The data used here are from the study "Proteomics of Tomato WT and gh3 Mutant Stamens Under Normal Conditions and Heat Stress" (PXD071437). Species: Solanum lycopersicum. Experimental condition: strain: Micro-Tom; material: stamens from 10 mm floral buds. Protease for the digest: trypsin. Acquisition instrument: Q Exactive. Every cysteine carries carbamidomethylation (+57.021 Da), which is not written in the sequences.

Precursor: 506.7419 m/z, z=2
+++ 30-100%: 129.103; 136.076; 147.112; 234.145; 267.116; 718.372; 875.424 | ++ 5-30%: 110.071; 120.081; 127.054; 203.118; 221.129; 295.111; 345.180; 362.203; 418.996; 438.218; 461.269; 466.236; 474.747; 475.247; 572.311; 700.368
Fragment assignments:
* 147.112 = y1+ +K
* 234.145 = y2+ +S
* 362.203 = y3+ +Q
* 461.269 = y4+ +V
* 718.372 = y6+ +EQ
* 295.111 = b2+ +M(ox)F
* 129.103 = y1-H2O+
* 345.180 = y3-NH3+
* 700.368 = y6-H2O+
* 267.116 = a2+
* 120.081 = immonium F
Matches:
1. M(ox)FEQVQSK [confident, 99%]
Modifications: oxidation on M1
Theoretical neutral mass: 1011.4695 Da
Share of listed intensity explained: 60%
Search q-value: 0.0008
Neutral mass: 1011.469 Da